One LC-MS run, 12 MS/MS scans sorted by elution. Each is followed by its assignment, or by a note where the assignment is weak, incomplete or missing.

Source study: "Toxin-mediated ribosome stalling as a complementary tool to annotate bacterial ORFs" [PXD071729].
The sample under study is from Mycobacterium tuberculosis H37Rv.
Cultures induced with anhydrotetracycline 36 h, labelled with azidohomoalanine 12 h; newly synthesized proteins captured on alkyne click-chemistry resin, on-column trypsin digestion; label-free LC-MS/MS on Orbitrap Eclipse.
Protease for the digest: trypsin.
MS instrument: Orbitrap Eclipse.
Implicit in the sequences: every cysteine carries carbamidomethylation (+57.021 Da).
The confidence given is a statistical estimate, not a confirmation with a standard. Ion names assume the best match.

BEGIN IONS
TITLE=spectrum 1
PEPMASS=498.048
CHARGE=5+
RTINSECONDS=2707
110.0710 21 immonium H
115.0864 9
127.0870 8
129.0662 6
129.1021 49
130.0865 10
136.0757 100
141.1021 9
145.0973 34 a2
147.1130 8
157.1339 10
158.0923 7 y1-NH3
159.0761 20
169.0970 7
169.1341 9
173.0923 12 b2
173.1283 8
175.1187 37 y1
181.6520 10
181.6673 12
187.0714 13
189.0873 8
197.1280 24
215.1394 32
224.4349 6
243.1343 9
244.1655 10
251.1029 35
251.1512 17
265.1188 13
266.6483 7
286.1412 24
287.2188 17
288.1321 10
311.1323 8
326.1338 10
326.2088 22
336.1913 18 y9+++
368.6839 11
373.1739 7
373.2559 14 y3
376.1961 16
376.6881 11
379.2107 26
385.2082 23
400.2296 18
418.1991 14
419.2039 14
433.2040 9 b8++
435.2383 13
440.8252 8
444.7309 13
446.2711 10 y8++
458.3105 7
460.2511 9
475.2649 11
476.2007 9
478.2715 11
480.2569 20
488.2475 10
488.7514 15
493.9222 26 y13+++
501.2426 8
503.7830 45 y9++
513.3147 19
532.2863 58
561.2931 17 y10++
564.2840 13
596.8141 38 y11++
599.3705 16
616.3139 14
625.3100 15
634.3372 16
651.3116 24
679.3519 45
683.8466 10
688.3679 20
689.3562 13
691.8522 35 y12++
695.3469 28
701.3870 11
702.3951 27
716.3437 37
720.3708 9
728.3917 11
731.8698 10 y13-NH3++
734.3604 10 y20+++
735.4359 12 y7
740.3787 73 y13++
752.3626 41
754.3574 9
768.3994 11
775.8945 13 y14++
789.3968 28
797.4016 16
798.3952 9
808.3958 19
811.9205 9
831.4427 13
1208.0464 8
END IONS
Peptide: TAITHGM[Oxidation]HAAPW[Trp->Kynurenin]ADDRPGAHVVR, 85%

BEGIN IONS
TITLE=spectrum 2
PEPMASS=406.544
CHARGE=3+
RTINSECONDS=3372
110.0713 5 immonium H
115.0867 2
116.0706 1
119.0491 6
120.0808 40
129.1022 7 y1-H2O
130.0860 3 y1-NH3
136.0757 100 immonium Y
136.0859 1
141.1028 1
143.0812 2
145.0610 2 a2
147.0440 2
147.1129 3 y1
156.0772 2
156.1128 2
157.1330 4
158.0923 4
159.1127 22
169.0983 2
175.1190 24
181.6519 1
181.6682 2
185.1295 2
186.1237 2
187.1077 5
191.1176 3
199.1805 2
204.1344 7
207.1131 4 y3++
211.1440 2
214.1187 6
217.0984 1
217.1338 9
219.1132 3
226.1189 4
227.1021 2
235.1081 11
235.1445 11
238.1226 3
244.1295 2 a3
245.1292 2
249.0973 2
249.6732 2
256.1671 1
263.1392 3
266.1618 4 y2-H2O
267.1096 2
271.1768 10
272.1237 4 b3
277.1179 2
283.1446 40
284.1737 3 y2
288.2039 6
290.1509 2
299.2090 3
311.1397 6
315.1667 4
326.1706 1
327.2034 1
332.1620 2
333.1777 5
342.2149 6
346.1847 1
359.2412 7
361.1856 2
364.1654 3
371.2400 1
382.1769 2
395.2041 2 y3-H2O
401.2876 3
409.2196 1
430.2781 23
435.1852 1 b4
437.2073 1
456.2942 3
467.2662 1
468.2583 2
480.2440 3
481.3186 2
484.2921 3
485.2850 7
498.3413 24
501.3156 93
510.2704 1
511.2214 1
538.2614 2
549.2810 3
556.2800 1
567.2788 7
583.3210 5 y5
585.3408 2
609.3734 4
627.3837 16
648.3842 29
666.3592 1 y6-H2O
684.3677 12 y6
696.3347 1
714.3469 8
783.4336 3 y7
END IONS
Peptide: N[Deamidated]GVYVTGLEHK, 75%

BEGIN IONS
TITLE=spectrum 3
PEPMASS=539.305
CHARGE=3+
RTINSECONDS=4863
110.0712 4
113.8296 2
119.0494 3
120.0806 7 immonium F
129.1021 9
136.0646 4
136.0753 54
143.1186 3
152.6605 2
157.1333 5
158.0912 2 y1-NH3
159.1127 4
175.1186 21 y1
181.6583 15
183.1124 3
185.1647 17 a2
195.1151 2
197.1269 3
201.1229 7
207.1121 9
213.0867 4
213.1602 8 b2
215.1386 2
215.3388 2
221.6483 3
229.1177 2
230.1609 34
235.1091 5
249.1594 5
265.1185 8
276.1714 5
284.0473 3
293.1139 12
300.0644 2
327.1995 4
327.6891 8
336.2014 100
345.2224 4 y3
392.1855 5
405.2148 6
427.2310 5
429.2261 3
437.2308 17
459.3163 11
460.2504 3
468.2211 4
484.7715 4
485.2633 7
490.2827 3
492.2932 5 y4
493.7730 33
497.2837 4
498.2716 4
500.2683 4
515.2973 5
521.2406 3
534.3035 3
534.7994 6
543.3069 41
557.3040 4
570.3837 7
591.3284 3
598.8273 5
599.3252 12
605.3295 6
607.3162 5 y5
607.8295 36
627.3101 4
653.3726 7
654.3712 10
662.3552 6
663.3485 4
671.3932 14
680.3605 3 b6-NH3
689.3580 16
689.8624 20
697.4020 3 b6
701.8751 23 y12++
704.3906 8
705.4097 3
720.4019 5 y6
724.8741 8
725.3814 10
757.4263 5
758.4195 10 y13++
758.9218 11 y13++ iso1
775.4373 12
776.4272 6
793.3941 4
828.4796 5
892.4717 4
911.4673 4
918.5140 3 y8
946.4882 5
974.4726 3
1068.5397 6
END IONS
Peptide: VLVDRNPTLDFVAR as its M+1 isotope, 90%

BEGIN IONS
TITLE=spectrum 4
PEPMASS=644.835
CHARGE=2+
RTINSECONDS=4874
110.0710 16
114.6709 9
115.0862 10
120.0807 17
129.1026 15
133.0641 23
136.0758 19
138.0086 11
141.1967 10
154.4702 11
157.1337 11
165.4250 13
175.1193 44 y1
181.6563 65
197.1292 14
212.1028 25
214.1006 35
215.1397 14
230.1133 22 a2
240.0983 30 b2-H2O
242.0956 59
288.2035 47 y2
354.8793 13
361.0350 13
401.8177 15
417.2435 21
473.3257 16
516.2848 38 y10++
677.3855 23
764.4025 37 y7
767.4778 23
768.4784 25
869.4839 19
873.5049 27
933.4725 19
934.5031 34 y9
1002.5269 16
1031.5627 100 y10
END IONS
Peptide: QEPGLSW[Trp->Kynurenin]AAGLR, 80%

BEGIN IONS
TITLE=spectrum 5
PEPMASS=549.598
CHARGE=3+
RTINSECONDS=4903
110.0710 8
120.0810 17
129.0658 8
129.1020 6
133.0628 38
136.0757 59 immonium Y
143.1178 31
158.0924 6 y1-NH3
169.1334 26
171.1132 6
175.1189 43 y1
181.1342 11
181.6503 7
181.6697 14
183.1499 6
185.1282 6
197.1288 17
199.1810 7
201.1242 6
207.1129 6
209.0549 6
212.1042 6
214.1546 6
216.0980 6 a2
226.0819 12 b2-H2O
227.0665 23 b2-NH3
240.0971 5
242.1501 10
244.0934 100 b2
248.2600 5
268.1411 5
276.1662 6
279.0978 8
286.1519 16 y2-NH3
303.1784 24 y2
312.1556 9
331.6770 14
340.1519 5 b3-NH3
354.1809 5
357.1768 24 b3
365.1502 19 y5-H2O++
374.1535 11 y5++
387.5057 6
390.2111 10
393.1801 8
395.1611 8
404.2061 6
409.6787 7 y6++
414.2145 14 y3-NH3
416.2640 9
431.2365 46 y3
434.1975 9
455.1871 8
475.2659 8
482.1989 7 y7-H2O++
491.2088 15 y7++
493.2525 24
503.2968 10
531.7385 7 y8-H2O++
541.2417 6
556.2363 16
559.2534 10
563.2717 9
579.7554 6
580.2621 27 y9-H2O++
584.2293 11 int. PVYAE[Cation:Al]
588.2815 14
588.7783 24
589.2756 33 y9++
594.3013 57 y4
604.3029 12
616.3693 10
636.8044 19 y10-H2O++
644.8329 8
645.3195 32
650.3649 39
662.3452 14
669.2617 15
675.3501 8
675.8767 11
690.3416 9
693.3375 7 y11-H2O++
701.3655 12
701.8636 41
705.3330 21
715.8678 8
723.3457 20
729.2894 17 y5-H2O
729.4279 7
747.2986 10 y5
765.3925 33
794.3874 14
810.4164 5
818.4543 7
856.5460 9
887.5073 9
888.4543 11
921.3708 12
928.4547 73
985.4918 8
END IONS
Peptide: DQILPVYAEYQQR plus an aluminium ion in place of three protons (+23.958 Da), site not determined, 90%

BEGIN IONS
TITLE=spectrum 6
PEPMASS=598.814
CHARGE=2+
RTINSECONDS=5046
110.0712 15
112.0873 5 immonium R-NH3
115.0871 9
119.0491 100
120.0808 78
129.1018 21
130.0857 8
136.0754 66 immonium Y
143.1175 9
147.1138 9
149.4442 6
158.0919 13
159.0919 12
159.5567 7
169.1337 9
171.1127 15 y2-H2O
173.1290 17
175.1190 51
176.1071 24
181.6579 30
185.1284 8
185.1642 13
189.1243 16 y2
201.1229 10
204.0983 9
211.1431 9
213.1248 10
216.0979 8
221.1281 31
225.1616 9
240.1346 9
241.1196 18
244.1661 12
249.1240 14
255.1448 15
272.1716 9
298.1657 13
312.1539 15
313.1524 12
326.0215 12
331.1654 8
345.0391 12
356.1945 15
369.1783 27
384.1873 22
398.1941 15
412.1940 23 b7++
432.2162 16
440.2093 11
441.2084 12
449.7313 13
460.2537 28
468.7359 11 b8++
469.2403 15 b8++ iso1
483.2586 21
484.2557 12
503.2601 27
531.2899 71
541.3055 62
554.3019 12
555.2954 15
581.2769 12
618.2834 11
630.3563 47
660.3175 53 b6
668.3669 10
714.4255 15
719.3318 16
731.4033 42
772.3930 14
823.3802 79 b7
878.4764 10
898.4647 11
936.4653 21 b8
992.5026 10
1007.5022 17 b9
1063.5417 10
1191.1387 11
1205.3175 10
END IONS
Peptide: M[Oxidation]RDAVAYLAAV as its M+1 isotope, 40%

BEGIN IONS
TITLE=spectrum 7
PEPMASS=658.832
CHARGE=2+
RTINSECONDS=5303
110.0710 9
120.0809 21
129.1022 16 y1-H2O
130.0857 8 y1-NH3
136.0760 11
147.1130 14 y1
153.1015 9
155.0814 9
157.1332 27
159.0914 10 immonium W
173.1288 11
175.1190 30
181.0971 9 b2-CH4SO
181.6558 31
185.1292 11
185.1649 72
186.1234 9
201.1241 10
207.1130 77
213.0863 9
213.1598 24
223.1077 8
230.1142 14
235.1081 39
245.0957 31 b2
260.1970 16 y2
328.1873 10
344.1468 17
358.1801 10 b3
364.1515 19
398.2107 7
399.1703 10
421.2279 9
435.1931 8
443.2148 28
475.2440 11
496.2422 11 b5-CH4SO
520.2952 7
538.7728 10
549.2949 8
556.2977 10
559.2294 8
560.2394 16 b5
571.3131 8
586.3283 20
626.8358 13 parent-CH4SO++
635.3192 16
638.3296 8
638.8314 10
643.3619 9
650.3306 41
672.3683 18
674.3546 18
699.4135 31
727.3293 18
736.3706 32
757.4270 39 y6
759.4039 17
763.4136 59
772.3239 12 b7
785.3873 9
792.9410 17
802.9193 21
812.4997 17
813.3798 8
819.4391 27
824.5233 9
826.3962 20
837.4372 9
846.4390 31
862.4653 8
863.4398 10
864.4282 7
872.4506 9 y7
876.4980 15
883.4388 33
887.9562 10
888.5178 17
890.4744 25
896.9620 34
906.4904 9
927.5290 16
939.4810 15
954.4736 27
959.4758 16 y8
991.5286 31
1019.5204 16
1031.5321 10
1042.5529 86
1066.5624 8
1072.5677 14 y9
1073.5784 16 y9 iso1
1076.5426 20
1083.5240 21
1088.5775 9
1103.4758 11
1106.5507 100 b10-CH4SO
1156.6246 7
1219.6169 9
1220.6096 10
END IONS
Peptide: PM[Oxidation]LSDPDWVLK, 90%

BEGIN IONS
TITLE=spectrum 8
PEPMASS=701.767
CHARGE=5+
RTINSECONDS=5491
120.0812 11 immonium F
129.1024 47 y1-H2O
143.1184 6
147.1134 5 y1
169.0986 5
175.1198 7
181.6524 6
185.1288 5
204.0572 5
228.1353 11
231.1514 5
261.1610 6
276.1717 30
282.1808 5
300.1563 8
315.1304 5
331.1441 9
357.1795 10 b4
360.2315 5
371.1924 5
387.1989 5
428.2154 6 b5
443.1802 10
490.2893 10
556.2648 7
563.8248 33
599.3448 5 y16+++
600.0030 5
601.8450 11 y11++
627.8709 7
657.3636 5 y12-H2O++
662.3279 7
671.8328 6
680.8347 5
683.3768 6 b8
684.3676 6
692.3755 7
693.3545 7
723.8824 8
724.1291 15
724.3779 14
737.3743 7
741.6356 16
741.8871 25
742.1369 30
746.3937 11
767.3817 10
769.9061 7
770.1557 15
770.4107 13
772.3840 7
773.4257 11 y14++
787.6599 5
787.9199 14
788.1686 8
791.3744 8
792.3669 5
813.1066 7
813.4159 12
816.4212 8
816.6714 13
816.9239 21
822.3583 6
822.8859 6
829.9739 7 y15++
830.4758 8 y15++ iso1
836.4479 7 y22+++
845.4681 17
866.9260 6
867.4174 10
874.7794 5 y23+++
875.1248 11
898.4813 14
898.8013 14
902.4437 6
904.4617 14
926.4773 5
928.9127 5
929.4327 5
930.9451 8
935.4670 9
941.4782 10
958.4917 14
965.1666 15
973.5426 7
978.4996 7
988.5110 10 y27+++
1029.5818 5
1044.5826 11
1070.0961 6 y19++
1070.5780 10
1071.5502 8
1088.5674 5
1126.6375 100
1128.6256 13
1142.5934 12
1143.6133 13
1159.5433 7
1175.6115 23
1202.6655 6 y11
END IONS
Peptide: AGIDALAAQADAHCPFVHLTLEPAHQRPGAQIK as its M+1 isotope, 90%

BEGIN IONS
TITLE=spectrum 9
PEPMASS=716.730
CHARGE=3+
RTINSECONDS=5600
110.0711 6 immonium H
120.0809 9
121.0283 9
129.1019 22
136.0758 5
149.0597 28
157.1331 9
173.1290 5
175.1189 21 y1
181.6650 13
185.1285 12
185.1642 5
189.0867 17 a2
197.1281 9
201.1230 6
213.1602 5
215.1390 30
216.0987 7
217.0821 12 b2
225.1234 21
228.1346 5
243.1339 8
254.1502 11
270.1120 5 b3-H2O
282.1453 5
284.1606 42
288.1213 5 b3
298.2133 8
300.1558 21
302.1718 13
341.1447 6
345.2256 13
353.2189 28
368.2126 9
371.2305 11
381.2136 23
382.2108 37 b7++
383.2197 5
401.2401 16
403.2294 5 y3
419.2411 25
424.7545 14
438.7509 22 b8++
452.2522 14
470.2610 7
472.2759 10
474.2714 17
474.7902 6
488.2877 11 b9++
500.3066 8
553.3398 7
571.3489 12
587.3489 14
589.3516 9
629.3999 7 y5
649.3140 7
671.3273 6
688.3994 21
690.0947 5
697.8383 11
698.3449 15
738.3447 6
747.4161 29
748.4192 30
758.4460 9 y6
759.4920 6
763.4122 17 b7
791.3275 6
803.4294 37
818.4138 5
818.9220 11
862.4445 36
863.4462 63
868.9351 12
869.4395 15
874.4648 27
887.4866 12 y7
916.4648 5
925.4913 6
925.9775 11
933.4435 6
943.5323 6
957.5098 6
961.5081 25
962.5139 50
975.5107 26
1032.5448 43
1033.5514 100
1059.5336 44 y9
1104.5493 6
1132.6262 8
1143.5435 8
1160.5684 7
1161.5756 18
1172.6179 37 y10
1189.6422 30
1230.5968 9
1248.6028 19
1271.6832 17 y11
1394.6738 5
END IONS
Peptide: SEAKPLHLVLGDEELLVER as its M+1 isotope, 99%

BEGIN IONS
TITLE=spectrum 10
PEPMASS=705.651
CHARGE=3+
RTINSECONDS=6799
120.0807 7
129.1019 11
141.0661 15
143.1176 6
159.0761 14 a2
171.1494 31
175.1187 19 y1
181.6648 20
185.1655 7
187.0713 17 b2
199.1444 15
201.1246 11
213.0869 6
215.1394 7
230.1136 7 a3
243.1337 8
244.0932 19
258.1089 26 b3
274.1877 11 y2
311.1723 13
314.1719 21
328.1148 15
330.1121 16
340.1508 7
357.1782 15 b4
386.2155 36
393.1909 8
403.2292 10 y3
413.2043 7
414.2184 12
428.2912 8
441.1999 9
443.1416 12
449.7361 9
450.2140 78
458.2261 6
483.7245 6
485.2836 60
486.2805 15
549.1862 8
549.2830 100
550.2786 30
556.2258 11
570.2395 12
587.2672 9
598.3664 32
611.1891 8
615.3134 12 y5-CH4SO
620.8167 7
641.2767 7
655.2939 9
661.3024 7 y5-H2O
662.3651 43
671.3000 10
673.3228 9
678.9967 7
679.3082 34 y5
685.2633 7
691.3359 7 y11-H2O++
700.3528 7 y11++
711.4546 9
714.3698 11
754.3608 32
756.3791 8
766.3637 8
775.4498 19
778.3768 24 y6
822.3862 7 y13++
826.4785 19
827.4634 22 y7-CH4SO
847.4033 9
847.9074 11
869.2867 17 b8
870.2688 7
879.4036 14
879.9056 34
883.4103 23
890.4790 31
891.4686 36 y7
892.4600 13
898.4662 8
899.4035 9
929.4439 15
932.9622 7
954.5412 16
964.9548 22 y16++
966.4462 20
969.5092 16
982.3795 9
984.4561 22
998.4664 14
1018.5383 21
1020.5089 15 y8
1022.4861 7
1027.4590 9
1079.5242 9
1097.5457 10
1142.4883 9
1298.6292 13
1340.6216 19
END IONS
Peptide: ADAVDDEELLELVEM[Oxidation]EVR, carrying an aluminium ion in place of three protons (+23.958 Da) at an undetermined site, 90%

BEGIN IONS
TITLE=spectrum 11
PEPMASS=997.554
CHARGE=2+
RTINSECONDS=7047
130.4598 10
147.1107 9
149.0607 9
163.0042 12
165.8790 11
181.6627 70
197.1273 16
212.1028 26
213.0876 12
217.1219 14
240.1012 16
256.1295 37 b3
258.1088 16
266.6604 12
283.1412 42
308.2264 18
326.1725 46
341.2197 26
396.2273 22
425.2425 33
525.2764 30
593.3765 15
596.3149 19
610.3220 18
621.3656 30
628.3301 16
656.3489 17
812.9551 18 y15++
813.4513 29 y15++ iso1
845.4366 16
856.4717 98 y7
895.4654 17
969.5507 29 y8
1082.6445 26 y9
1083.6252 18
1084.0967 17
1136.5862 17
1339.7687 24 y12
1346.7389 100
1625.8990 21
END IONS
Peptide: TPGLPGMGSLLLPPWTVTR as its M+1 isotope, 90%

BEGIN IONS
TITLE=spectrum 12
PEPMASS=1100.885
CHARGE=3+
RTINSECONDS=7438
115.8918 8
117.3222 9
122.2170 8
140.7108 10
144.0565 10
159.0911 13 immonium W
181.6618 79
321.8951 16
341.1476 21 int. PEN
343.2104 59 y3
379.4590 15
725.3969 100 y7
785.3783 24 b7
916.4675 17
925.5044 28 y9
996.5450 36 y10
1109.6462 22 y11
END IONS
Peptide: LAPENPYPAALGDCYSALTWLASLPAVDPAR as its M+1 isotope, 60%